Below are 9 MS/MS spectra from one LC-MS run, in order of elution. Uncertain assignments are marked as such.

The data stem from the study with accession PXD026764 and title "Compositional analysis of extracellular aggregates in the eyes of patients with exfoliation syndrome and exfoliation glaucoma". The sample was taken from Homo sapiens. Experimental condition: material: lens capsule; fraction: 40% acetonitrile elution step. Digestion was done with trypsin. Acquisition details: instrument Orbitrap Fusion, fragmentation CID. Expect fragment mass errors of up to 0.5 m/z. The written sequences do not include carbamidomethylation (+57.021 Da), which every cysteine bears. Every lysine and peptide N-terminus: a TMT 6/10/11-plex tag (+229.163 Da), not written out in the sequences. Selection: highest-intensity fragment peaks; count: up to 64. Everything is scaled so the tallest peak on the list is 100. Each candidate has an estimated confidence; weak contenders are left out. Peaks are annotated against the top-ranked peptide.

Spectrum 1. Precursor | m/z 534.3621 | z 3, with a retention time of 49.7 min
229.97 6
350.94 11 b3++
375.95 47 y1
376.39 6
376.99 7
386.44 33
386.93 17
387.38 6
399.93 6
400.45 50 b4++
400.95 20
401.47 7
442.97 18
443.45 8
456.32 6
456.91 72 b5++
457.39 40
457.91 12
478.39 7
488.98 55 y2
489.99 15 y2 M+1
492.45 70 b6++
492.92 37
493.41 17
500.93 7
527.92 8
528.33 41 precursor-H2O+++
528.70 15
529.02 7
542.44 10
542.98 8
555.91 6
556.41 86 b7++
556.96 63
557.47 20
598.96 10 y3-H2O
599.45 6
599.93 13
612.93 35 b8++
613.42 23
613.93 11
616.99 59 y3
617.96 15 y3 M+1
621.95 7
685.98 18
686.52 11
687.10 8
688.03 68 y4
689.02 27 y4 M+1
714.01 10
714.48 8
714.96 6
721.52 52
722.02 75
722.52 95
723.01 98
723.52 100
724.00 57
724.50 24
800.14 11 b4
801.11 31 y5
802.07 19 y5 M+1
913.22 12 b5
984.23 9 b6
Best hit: KGGVLAQIK
Chance of being right: 0.95
Mods: only the fixed ones
Error: +0.0 ppm
Residues whose order the peaks leave open: K1-G3

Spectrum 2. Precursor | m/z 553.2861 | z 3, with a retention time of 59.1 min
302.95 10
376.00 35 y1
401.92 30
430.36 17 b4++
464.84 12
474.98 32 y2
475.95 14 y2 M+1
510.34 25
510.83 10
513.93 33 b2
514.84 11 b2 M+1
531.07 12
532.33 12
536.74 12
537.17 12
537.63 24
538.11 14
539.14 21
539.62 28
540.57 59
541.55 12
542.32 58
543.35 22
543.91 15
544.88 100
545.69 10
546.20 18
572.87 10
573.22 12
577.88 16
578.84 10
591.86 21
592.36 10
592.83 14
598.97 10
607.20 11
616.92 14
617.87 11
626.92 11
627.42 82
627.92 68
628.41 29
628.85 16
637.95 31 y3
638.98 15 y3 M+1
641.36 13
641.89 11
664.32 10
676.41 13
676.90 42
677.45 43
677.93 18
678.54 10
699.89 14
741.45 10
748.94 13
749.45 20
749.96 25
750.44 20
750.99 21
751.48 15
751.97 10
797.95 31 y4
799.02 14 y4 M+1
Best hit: FHWCCYVK
Chance of being right: 0.90
Mods: only the fixed ones
Error: +3.3 ppm
Residues whose order the peaks leave open: F1-H2, W3-C4

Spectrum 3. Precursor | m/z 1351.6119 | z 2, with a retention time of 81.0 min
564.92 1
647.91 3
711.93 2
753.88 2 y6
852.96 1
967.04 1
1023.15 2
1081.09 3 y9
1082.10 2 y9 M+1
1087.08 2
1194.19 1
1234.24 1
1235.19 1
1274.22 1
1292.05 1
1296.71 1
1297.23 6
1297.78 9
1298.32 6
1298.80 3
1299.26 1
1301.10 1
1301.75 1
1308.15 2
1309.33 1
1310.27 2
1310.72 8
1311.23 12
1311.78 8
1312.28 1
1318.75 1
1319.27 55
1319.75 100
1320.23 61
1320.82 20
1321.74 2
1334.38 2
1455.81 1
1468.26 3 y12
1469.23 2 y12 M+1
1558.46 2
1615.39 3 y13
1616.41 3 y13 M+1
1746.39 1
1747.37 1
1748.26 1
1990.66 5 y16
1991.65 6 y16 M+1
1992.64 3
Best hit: FSTM[Oxidation]PFMFCNINNVCNFASR
Chance of being right: 0.85
Mods: oxidation on M4
Error: -0.7 ppm
Protein: Collagen alpha-5(IV) chain (COL4A5, P29400)
Position in protein: 1513-1532
Residues whose order the peaks leave open: F1-M4, P5-M7, C9-I11, N12-V14, C15-R20

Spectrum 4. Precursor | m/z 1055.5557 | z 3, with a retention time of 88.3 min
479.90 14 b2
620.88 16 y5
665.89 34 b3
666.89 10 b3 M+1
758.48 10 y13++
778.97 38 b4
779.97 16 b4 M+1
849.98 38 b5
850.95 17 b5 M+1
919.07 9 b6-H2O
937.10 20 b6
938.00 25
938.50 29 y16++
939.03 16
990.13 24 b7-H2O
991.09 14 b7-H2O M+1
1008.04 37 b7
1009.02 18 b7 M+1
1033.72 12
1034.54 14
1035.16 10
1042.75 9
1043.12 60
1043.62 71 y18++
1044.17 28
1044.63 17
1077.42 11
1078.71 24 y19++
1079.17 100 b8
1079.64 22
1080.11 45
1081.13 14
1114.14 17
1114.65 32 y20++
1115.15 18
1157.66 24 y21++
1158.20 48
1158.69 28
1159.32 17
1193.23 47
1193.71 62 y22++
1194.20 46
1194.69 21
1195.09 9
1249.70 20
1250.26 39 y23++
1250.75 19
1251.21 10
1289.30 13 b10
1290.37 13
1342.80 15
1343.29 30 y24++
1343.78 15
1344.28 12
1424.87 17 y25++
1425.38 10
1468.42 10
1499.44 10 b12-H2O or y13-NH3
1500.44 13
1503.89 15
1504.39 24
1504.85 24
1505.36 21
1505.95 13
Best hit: SYWLASAAPLPMMPLSEEAIRPYVSR
Chance of being right: 0.90
Mods: only the fixed ones
Error: +1.6 ppm
Protein: Collagen alpha-4(IV) chain (COL4A4, P53420)
Position in protein: 1540-1565
Residues whose order the peaks leave open: P9-L10, P11-M13, P14-R21, P22-R26

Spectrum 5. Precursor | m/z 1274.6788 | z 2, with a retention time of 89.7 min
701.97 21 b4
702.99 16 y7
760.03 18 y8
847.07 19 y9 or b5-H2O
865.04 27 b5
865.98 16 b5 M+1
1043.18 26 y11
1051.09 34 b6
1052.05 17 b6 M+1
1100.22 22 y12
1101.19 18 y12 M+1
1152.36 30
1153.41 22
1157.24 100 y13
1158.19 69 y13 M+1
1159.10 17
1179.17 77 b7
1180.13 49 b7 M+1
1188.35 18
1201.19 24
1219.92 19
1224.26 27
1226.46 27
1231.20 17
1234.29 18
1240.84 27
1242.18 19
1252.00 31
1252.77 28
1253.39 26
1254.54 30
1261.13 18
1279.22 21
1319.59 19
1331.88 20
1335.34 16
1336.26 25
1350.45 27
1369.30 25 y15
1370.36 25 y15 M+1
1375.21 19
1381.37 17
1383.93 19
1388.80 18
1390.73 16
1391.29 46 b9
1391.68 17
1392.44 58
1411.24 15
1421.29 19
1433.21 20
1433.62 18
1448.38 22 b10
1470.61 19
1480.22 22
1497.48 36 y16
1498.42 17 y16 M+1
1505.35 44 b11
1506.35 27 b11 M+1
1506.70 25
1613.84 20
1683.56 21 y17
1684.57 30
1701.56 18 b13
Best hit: TWGQYWQVLGGPVSGLSIGTGR
Chance of being right: 0.90
Mods: only the fixed ones
Error: -0.3 ppm
Protein: Melanocyte protein PMEL (PMEL, P40967)
Position in protein: 155-176
Residues whose order the peaks leave open: T1-Q4, V8-L9, P12-V13, L16-R22

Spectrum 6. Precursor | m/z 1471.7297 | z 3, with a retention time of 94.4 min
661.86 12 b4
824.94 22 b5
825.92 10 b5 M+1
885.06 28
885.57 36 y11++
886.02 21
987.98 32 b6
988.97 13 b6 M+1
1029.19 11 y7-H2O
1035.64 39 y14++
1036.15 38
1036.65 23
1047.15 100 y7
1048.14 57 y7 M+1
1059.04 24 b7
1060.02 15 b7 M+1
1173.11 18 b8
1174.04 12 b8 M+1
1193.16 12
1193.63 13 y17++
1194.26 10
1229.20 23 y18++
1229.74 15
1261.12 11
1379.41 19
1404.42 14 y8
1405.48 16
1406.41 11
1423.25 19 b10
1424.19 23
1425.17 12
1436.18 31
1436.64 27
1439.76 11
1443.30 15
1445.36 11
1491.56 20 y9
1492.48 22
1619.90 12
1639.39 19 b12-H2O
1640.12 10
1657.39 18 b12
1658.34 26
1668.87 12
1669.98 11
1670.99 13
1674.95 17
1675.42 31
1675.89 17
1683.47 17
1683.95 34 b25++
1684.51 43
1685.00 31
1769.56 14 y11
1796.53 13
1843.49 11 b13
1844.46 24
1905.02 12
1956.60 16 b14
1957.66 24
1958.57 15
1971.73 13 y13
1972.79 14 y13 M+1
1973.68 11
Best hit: GTCNYYANSYSFWLATVDVSDMFSKP[Oxidation]QSETLK
Chance of being right: 0.60
Next best: GTCNYYANSYSFWLATVDVSDM[Oxidation]FSKPQSETLK (prob. 0.40)
The fragments leave the site open.
Protein: Collagen alpha-5(IV) chain (COL4A5, P29400)
Position in protein: 1636-1667

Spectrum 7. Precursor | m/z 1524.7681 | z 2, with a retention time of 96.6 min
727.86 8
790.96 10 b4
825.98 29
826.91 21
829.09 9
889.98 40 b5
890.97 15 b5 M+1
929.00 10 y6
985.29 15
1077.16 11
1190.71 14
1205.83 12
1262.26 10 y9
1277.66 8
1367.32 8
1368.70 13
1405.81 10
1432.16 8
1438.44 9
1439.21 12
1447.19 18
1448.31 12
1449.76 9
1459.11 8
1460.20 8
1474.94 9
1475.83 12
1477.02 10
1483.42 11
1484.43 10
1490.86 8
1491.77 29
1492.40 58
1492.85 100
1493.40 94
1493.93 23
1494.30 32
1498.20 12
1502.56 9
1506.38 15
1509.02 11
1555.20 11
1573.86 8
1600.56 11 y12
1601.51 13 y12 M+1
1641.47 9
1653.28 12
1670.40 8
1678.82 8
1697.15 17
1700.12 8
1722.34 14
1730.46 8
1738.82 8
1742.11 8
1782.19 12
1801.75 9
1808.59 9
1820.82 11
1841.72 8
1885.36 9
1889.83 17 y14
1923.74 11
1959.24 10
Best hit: M[Oxidation]DWLVPATCEPIQSVFFFSGDK
Chance of being right: 0.90
Mods: oxidation on M1
Error: +1.2 ppm
Protein: Vitronectin (VTN, P04004)
Position in protein: 422-443
Residues whose order the peaks leave open: M1-L4, P6-T8, C9-E10, P11-Q13, S14-F16, F17-K22

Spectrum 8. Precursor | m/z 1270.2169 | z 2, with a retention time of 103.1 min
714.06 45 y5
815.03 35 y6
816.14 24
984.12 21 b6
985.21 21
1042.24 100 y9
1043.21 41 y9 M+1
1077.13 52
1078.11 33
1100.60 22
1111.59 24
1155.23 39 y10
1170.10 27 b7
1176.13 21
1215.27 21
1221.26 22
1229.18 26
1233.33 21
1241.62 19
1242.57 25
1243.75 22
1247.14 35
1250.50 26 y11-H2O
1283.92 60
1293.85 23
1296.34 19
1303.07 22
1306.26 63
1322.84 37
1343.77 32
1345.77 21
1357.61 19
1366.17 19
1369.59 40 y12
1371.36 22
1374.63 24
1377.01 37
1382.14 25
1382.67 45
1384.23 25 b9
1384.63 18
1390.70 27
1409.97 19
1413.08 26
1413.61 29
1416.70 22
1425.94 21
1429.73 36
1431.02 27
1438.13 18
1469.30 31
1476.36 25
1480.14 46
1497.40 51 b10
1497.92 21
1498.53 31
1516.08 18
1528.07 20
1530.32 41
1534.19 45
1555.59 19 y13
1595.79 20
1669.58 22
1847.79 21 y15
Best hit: ISFDEYWTLIGGITGPIAK
Chance of being right: 0.90
Mods: only the fixed ones
Error: +2.1 ppm
Protein: Protein S100-A16 (S100A16, Q96FQ6)
Position in protein: 74-92
Residues whose order the peaks leave open: I1-D4, E5-Y6, T8-L9, G11-I13, G15-K19

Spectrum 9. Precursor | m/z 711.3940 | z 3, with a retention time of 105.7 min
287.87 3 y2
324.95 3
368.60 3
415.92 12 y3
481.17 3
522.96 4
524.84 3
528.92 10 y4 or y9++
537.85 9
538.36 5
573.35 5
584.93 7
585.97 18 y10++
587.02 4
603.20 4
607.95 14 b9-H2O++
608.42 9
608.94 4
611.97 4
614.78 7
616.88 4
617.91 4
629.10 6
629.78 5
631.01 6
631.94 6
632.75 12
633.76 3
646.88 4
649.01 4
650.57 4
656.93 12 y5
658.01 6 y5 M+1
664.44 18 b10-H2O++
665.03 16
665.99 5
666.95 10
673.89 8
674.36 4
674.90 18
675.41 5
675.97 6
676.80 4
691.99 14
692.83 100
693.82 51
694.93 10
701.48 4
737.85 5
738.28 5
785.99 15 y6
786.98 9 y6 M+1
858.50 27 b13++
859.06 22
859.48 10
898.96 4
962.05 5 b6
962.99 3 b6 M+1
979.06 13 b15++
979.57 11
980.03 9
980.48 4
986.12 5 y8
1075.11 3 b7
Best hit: EELMMVLASLEQLQIR
Chance of being right: 0.90
Mods: only the fixed ones
Error: +0.8 ppm
Protein: Laminin subunit alpha-5 (LAMA5, O15230)
Position in protein: 1781-1796
Residues whose order the peaks leave open: E1-V6, S9-L10, Q12-L13